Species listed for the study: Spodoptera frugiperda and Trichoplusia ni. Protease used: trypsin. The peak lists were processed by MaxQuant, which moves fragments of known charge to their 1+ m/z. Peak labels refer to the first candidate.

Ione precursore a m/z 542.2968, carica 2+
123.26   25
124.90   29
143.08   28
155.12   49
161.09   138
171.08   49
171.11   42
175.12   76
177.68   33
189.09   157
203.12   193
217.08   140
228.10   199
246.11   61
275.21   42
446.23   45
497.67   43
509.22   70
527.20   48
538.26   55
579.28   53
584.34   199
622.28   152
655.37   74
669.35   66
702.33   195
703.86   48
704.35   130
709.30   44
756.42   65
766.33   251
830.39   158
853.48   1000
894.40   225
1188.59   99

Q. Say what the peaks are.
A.
275.21,y(2) +KK
655.37,y(6)
756.42,y(7) +T
853.48,y(8) +P
203.12,a(2)

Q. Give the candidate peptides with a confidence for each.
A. VMPTAPPDKK
ID confidence: secure, 99%
Lower-ranked matches: none found

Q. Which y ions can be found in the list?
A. y2, y6, y7 and y8.

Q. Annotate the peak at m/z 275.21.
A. For m/z 275.21, the assignment is y(2): the last 2 residues (KK), charge 1+.